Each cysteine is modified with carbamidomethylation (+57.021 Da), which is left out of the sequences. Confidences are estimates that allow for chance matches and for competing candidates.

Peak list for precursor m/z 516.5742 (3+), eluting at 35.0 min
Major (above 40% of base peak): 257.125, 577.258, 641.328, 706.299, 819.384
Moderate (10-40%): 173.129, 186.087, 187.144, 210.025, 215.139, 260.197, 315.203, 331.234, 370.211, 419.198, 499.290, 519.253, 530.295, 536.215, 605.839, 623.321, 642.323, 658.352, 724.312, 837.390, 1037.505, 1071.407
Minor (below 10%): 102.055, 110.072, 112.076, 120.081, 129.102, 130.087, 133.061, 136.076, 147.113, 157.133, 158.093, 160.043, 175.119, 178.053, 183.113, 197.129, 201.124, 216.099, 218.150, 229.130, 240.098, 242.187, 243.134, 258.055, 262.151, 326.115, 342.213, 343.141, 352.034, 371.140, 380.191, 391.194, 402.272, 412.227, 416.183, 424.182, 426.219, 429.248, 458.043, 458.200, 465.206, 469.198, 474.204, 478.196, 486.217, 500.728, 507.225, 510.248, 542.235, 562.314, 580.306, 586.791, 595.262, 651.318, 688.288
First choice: SLLEHDRADYTNN (90%)
Elemental formula: C64H98N20O25
Backbone bonds with an ion: 6 of 12
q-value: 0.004
Protein: Uncharacterized protein (CHLRE_14g614350v5, A8JAP8)
Residues: 129-141
Protein's organism: Chlamydomonas reinhardtii
Stretches of unproven order: S1-L2, L3-H5, D6-R7, A8-D9, Y10-T11
Matched peaks: {"y1": 133.061, "b2": 201.124, "b5": 580.306, "b7^2": 426.219, "b9": 1037.505, "b9^2": 519.253, "b11^2": 651.318, "b2-H2O": 183.113, "b9-H2O^2": 510.248, "a2": 173.129, "Imm-E": 102.055, "Imm-H": 110.072, "Imm-Y": 136.076}

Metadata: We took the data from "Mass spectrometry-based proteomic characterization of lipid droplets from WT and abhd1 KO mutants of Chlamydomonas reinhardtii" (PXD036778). Derived from Chlamydomonas reinhardtii. Conditions of this sample: material: isolated lipid droplets; treatment: nitrogen starvation; genotype: abhd1-2 knockout. Proteins were subjected to digestion with trypsin. The measurements were made on Q Exactive HF.